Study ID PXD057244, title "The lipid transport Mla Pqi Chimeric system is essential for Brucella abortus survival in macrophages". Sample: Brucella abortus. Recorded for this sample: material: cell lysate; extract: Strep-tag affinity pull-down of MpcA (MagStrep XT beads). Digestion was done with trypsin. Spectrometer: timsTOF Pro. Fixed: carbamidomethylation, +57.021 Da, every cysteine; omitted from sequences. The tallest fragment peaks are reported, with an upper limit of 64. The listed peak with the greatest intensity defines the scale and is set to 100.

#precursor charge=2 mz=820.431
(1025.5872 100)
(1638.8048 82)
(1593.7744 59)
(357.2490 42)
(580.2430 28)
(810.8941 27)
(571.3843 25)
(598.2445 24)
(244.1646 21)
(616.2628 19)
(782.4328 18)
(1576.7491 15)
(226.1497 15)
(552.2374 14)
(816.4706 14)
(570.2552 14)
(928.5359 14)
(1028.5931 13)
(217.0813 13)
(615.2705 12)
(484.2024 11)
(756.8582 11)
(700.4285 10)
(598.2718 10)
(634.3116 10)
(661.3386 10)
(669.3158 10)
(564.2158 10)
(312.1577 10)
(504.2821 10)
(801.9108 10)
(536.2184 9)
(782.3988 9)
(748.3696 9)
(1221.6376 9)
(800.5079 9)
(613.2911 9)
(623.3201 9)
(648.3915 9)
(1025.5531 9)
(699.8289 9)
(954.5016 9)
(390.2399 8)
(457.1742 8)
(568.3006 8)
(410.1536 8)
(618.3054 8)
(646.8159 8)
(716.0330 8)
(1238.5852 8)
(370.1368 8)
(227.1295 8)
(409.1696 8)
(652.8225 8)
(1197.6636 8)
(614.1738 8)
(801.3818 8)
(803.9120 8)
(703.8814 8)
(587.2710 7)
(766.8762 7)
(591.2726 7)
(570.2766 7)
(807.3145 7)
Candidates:
#1 DTLNGNPEVETIIPK (confidence 99%)
Elemental formula: C71H118N18O26; Monoisotopic mass: 1638.8465 Da; Cleavages seen: 7 of 14; From protein: ABC transporter, periplasmic substrate-binding protein (BruAb2_0113, Q579X1)
Peak assignments:
244.1646  y2
357.2490  y3
571.3843  y5
700.4285  y6
928.5359  y8
1025.5872  y9
217.0813  b2
615.2705  b6
703.8814  y13-NH3^2+
312.1577  b3-H2O
484.2024  b5-NH3
598.2445  b6-NH3